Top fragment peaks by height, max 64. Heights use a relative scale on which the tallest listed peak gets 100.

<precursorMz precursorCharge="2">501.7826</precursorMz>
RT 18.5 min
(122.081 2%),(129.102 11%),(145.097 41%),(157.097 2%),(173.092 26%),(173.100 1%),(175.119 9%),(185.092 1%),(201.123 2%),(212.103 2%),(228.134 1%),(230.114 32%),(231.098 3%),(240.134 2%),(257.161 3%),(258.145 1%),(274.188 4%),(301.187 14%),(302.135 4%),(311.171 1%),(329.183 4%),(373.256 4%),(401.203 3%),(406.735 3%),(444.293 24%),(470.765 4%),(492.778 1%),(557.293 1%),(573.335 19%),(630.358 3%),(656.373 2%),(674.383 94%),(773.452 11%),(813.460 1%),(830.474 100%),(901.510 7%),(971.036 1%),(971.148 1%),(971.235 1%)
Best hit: TAGVTEAVVR, almost certain, 99%
Matched intensity: 96%
Bond coverage: 9 of 9
Organism: Spironucleus salmonicida
Order taken from the database: none
Marked peaks:
(122.081 2%) <none>,(129.102 11%) <GV-CO internal>,(145.097 41%) <a2>,(157.097 2%) <GV internal>,(173.092 26%) <b2>,(173.100 1%) <none>,(175.119 9%) <y1>,(185.092 1%) <none>,(201.123 2%) <VT internal>,(212.103 2%) <b3-H2O>,(228.134 1%) <AGV internal>,(230.114 32%) <b3>,(231.098 3%) <TE internal>,(240.134 2%) <GVT-H2O internal>,(257.161 3%) <y2-NH3>,(258.145 1%) <GVT internal>,(274.188 4%) <y2>,(301.187 14%) <a4>,(302.135 4%) <TEA internal>,(311.171 1%) <b4-H2O>,(329.183 4%) <b4>,(373.256 4%) <y3>,(401.203 3%) <VTEA internal>,(406.735 3%) <y8-H2O(2+)>,(444.293 24%) <y4>,(470.765 4%) <none>,(492.778 1%) <parent-H2O(2+)>,(557.293 1%) <none>,(573.335 19%) <y5>,(630.358 3%) <none>,(656.373 2%) <y6-H2O>,(674.383 94%) <y6>,(773.452 11%) <y7>,(813.460 1%) <none>,(830.474 100%) <y8>,(901.510 7%) <y9>,(971.036 1%) <none>,(971.148 1%) <none>,(971.235 1%) <none>

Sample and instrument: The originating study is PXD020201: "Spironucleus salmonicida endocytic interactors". In terms of species, the sample is from Spironucleus salmonicida. Native anti-HA co-immunoprecipitation from wild-type and HA-CHC transgenic S. salmonicida trophozoites without cross-linking; SDS-PAGE, Instant blue staining, in-gel trypsin digestion; label-free LC-MS/MS on Orbitrap Fusion Lumos; Scaffold spectral-count filtering. Experimental condition: extract: native anti-HA co-immunoprecipitation eluate. The peptides come from proteins digested with trypsin. Which instrument? Orbitrap Fusion Lumos.